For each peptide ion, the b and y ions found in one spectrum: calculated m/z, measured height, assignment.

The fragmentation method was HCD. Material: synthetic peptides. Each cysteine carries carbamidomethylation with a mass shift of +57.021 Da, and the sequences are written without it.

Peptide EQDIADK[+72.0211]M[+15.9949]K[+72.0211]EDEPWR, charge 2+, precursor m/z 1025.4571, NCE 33
175.119 100 y1
258.108 66 b2
373.135 69 b3
486.219 32 b4
557.257 18 b5
672.284 94 b6

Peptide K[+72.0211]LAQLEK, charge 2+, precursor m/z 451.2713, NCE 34
147.113 72 y1
257.155 1 b4 2+
259.153 2 y4 2+
276.155 27 y2
314.207 22 b2
385.245 22 b3
389.239 34 y3
513.303 13 b4
517.298 11 y4
588.335 100 y5
626.387 3 b5
701.419 52 y6

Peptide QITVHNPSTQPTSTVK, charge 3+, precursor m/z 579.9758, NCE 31
147.113 5 y1
242.150 2 b2
246.181 1 y2
347.229 3 y3
434.261 3 y4
439.230 1 b8 2+
442.266 1 b4
474.753 2 y9 2+
535.309 2 y5
553.783 2 b10 2+
579.325 74 b5
580.301 100 y11 2+
632.361 12 y6
648.831 3 y12 2+
760.420 3 y7
861.468 3 y8
948.500 5 y9
1045.552 5 y10
1159.595 2 y11

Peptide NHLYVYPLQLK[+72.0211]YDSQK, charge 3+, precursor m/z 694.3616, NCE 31
147.113 79 y1
314.166 18 b5 2+
362.203 34 y3
365.193 42 b3
395.698 20 b6 2+
477.230 30 y4
500.766 12 b8 2+
528.257 39 b4
541.280 10 y8 2+
564.795 2 b9 2+
621.338 2 b10 2+
627.325 66 b5
640.294 34 y5
646.348 3 y10 2+
777.414 3 y12 2+
790.388 100 b6
840.410 20 y6
915.488 6 y14 2+
953.494 57 y7
1000.525 34 b8
1081.552 16 y8
1128.584 12 b9
1241.668 4 b10
1291.689 11 y10

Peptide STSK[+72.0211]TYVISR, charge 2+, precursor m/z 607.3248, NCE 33
175.119 14 y1
189.087 13 b2
262.151 20 y2
375.235 21 y3
469.769 2 y7 2+
474.303 25 y4
513.285 2 y8 2+
563.809 1 y9 2+
637.367 53 y5
738.414 100 y6
938.531 29 y7
1025.563 58 y8

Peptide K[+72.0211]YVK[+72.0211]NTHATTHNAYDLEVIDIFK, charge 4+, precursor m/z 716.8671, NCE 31
147.113 61 y1
294.181 61 y2
332.189 2 b4 2+
364.187 42 b2
407.265 34 y3
430.223 6 b10 3+
439.735 4 b6 2+
463.255 36 b3
475.909 13 b11 3+
508.264 21 b7 2+
513.923 72 b12 3+
522.292 30 y4
526.272 2 y13 3+
537.602 62 b13 3+
591.957 14 b14 3+
594.306 6 b9 2+
630.299 100 b15 3+
635.376 49 y5
663.371 14 b4
711.008 17 b17 3+
713.360 32 b11 2+
720.374 4 y12 2+
734.445 42 y6
770.381 20 b12 2+
788.904 9 y13 2+
805.900 9 b13 2+
834.427 10 y21 3+
839.428 3 y14 2+
863.487 62 y7
878.462 2 b6
888.782 20 y22 3+
889.952 1 y15 2+
925.470 9 y16 2+
944.945 57 b15 2+
976.571 34 y8
1001.487 16 b16 2+
1044.523 10 y18 2+
1066.008 17 b17 2+
1091.598 56 y9
1101.545 4 y19 2+
1115.542 9 b18 2+
1187.605 2 b9
1201.603 3 y20 2+
1254.662 12 y10
1325.699 5 y11
1677.848 2 y14

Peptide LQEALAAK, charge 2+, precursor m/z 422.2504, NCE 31
147.113 15 y1
201.639 1 y4 2+
218.150 22 y2
237.158 1 y5 2+
242.150 36 b2
289.187 23 y3
301.679 1 y6 2+
365.708 5 y7 2+
371.193 3 b3
402.271 12 y4
442.230 3 b4
473.308 24 y5
555.314 1 b5
602.351 100 y6
626.351 1 b6
730.409 34 y7